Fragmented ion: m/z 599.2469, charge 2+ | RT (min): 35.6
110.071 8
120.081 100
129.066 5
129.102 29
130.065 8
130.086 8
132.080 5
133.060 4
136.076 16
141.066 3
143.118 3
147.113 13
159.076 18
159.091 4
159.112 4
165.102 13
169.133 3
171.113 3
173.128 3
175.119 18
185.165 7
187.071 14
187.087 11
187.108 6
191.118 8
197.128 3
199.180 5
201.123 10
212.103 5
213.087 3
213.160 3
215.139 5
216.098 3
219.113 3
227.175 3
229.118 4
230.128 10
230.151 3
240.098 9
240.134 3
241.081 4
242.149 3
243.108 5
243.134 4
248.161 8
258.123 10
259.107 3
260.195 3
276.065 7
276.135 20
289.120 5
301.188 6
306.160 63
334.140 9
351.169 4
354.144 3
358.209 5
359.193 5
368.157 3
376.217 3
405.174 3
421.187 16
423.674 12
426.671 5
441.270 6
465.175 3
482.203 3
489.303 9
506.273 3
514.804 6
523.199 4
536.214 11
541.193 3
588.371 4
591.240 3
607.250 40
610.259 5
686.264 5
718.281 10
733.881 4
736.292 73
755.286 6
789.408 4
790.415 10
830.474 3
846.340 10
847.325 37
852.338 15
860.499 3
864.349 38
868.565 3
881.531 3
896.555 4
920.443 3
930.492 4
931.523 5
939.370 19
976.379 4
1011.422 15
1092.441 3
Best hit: DAFQEADDMR (prob. 99%)
Modifications: none; Share of listed intensity explained: 53%; Backbone bonds with an ion: 8 of 9; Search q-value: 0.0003
Annotated peaks:
120.081	F immonium
736.292	y6
306.160	y2
607.250	y5
864.349	y7
847.325	y7-17
276.135	internal FQ
159.076	a2
175.119	y1
421.187	y3
1011.422	y8
187.071	b2
423.674	y7-18^2
536.214	y4
718.281	y6-18
846.340	y7-18
334.140	b3
191.118	internal AF-28
591.240	b5
405.174	internal FQE
219.113	internal AF

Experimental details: Conditions of this sample: organism: Dichocoenia stokesii; material: coral nubbin (tissue with skeleton). Proteins were digested with trypsin. The data come from Orbitrap Fusion Lumos.